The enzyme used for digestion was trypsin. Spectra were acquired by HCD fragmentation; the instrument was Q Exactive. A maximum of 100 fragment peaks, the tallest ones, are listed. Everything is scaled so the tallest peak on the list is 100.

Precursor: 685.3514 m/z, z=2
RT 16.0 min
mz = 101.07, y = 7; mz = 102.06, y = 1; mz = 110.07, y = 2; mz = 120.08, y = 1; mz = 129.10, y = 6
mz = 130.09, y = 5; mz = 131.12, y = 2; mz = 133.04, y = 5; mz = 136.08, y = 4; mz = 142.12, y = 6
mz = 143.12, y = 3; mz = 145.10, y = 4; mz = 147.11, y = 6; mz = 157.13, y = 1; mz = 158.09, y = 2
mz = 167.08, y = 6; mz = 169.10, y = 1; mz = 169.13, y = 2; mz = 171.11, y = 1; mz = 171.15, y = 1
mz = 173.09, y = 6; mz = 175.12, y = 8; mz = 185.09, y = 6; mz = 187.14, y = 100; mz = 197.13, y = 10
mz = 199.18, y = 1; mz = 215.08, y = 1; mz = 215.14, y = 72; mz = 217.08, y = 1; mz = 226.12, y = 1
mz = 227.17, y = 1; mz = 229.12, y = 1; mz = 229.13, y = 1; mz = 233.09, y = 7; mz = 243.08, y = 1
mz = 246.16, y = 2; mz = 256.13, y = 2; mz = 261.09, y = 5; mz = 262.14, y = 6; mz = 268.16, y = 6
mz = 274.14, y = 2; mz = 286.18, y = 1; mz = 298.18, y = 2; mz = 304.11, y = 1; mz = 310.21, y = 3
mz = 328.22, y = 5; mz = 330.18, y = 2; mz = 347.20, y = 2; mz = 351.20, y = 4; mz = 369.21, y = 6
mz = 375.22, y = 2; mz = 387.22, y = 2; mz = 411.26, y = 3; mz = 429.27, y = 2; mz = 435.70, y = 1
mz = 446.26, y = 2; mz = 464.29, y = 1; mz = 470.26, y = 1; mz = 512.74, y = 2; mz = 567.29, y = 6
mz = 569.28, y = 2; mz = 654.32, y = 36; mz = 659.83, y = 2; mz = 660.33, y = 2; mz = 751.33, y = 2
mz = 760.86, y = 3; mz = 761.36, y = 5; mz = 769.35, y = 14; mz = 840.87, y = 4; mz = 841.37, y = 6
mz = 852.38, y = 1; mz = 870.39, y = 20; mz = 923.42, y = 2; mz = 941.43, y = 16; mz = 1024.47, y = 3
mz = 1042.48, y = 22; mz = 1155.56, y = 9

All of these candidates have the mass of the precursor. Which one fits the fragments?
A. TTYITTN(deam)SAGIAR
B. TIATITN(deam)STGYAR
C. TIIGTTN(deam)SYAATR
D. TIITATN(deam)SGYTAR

TIITATN(deam)SGYTAR, choice D.

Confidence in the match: 99%
Peaks accounted for:
187.14	a2+
215.14	b2+
654.32	y6+
1042.48	y10+
870.39	y8+
941.43	y9+
769.35	y7+
197.13	b2-H2O+
1155.56	y11+
175.12	y1+
567.29	y5+
268.16	internal-ITA-H2O
173.09	internal-TA
328.22	b3+
136.08	imm(Y)
145.10	internal-TA-CO
310.21	b3-H2O+
411.26	b4-H2O+
1024.47	y10-H2O+
347.20	y3+
274.14	internal-TAT
429.27	b4+
246.16	y2+
923.42	y9-H2O+
569.28	y11-H2O++
158.09	y1-NH3+
256.13	internal-TAT-H2O
387.22	internal-ITAT
330.18	y3-NH3+
512.74	y10-H2O++
751.33	y7-H2O+
199.18	internal-II-CO
435.70	y8++
227.17	internal-II
304.11	internal-TN(deam)S
217.08	internal-TN(deam)
852.38	y8-H2O+
286.18	internal-ITA
229.13	y2-NH3+